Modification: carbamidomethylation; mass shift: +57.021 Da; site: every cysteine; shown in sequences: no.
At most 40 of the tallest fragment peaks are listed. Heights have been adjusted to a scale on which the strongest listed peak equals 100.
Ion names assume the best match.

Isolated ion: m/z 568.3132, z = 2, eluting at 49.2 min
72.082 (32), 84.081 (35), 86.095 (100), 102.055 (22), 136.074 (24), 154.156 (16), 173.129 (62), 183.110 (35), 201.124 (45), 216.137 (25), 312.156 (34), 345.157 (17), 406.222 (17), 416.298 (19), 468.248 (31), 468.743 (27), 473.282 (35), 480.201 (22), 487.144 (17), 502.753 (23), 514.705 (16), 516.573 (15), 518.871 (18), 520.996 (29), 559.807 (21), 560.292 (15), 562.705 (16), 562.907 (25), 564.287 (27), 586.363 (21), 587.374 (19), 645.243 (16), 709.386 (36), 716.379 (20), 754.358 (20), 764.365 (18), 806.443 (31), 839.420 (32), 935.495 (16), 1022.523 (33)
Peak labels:
473.28	y4
586.36	y5 +L
806.44	y7 +GY
935.50	y8 +E
468.25	y8(2+)
1022.52	y9 +S
201.12	b2 +LS
502.75	y9-H2O(2+)
183.11	b2-H2O
312.16	b3-H2O
173.13	a2
559.81	precursor-NH3(2+)
86.10	immonium L/I
102.06	immonium E
136.07	immonium Y
Proposed peptide: LSEGYLNLAR - 0.99
Modifications: none | Precursor mass error: +7.5 ppm | Cleavages seen: 5 of 9 | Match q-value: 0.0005 | Protein match: 26S proteasome non-ATPase regulatory subunit 2 homolog (L484_001328, W9RE24) | Neutral mass: 1134.612 Da | Stretches of unproven order: G4-Y5, N7-R10

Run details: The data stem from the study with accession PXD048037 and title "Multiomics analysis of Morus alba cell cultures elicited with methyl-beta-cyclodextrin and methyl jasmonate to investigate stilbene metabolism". The material is from Morus alba. Peptides were produced with trypsin as the protease. Note that the data were acquired on 6550 iFunnel Q-TOF LC/MS with CID fragmentation.